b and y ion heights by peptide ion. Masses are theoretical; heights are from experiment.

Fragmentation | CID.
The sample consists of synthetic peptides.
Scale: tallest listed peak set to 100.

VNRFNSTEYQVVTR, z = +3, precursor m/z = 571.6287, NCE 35
175.119 (5) = y(1)
185.614 (1) = b(3) 2+
188.121 (1) = y(3) 2+
214.119 (1) = b(2)
237.655 (1) = y(4) 2+
259.148 (1) = b(4) 2+
276.167 (24) = y(2)
301.685 (4) = y(5) 2+
316.169 (2) = b(5) 2+
359.685 (2) = b(6) 2+
370.220 (3) = b(3)
375.235 (92) = y(3)
383.216 (24) = y(6) 2+
410.209 (6) = b(7) 2+
447.738 (3) = y(7) 2+
474.303 (100) = y(4)
474.730 (100) = b(8) 2+
498.261 (10) = y(8) 2+
517.288 (3) = b(4)
541.777 (2) = y(9) 2+
556.262 (36) = b(9) 2+
598.799 (1) = y(10) 2+
602.362 (63) = y(5)
620.291 (75) = b(10) 2+
631.331 (9) = b(5)
669.826 (87) = b(11) 2+
672.333 (2) = y(11) 2+
718.363 (7) = b(6)
719.360 (27) = b(12) 2+
750.384 (4) = y(12) 2+
765.425 (55) = y(6)
769.884 (14) = b(13) 2+
807.405 (3) = y(13) 2+
819.411 (9) = b(7)
894.468 (21) = y(7)
948.453 (27) = b(8)
995.516 (2) = y(8)
1082.548 (1) = y(9)
1111.517 (4) = b(9)
1196.591 (1) = y(10)
1239.575 (1) = b(10)
1338.644 (1) = b(11)

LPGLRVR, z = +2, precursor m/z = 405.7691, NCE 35
175.119 (14) = y(1)
211.144 (2) = b(2)
268.166 (2) = b(3)
269.179 (1) = b(5) 2+
272.190 (2) = y(4) 2+
274.187 (6) = y(2)
300.701 (17) = y(5) 2+
349.227 (100) = y(6) 2+
381.250 (1) = b(4)
430.288 (2) = y(3)
537.351 (7) = b(5)
543.373 (2) = y(4)
600.394 (12) = y(5)
636.419 (14) = b(6)
697.447 (4) = y(6)

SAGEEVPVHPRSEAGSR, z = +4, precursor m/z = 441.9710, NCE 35
159.076 (5) = b(2)
160.090 (1) = y(3) 2+
175.119 (1) = y(1)
216.098 (1) = b(3)
260.130 (1) = y(5) 2+
262.151 (1) = y(2)
287.151 (1) = y(8) 3+
319.172 (1) = y(3)
332.837 (1) = y(9) 3+
345.140 (1) = b(4)
365.860 (1) = y(10) 3+
387.200 (1) = b(11) 3+
390.210 (1) = y(4)
398.211 (4) = y(11) 3+
416.211 (1) = b(12) 3+
430.223 (2) = y(8) 2+
431.234 (5) = y(12) 3+
453.719 (1) = b(9) 2+
459.225 (1) = b(13) 3+
474.183 (5) = b(5)
474.248 (5) = y(13) 3+
482.904 (1) = b(14) 3+
498.752 (1) = y(9) 2+
502.246 (1) = b(10) 2+
517.262 (3) = y(14) 3+
519.252 (1) = y(5)
530.922 (2) = b(16) 3+
536.269 (100) = y(15) 3+
548.286 (1) = y(10) 2+
559.948 (3) = y(16) 3+
573.251 (1) = b(6)
596.813 (11) = y(11) 2+
606.284 (1) = y(6)
646.347 (2) = y(12) 2+
670.304 (1) = b(7)
710.868 (2) = y(13) 2+
752.363 (1) = b(15) 2+
762.385 (1) = y(7)
769.373 (1) = b(8)
775.390 (1) = y(14) 2+
795.879 (1) = b(16) 2+
839.419 (1) = y(16) 2+
996.497 (1) = y(9)

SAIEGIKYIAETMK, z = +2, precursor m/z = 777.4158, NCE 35
272.160 (9) = b(3)
278.153 (7) = y(2)
350.205 (1) = b(7) 2+
379.201 (29) = y(3)
401.203 (8) = b(4)
428.218 (1) = y(7) 2+
458.225 (24) = b(5)
488.279 (3) = b(9) 2+
492.265 (5) = y(8) 2+
508.244 (16) = y(4)
523.798 (2) = b(10) 2+
548.807 (3) = y(9) 2+
571.309 (22) = b(6)
577.318 (25) = y(10) 2+
579.281 (38) = y(5)
588.319 (5) = b(11) 2+
641.839 (45) = y(11) 2+
692.365 (34) = y(6)
698.381 (67) = y(12) 2+
699.404 (24) = b(7)
704.363 (10) = b(13) 2+
733.900 (10) = y(13) 2+
855.428 (100) = y(7)
862.467 (18) = b(8)
975.551 (21) = b(9)
983.523 (95) = y(8)
1046.588 (12) = b(10)
1096.607 (14) = y(9)
1153.629 (64) = y(10)
1175.631 (24) = b(11)
1276.678 (14) = b(12)
1282.671 (28) = y(11)
1395.755 (2) = y(12)
1407.719 (9) = b(13)

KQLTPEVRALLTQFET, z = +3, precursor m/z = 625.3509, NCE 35
249.108 (4) = y(2)
257.161 (1) = b(2)
349.198 (1) = b(6) 2+
370.245 (1) = b(3)
396.177 (7) = y(3)
471.293 (1) = b(4)
476.782 (5) = b(8) 2+
512.301 (2) = b(9) 2+
524.235 (4) = y(4)
568.345 (1) = b(5)
568.843 (16) = b(10) 2+
589.332 (2) = y(10) 2+
625.283 (2) = y(5)
625.385 (2) = b(11) 2+
653.854 (1) = y(11) 2+
675.909 (28) = b(12) 2+
697.388 (13) = b(6)
702.380 (1) = y(12) 2+
738.367 (3) = y(6)
739.938 (93) = b(13) 2+
752.904 (1) = y(13) 2+
796.456 (1) = b(7)
809.446 (1) = y(14) 2+
813.472 (100) = b(14) 2+
851.451 (1) = y(7)
877.994 (100) = b(15) 2+
922.488 (1) = y(8)
952.557 (1) = b(8)
1023.595 (1) = b(9)
1136.679 (1) = b(10)
1177.658 (1) = y(10)
1249.763 (1) = b(11)
1350.810 (1) = b(12)
1504.801 (1) = y(13)

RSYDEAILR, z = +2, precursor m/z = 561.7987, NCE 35
175.119 (16) = y(1)
244.140 (2) = b(2)
288.203 (3) = y(2)
301.187 (1) = y(5) 2+
326.140 (1) = b(5) 2+
361.659 (1) = b(6) 2+
401.287 (2) = y(3)
407.204 (3) = b(3)
418.201 (1) = b(7) 2+
440.232 (1) = y(7) 2+
472.324 (27) = y(4)
483.748 (1) = y(8) 2+
522.231 (100) = b(4)
601.367 (96) = y(5)
651.273 (18) = b(5)
716.394 (6) = y(6)
722.310 (16) = b(6)
835.394 (32) = b(7)
879.457 (9) = y(7)
948.479 (28) = b(8)
966.489 (20) = y(8)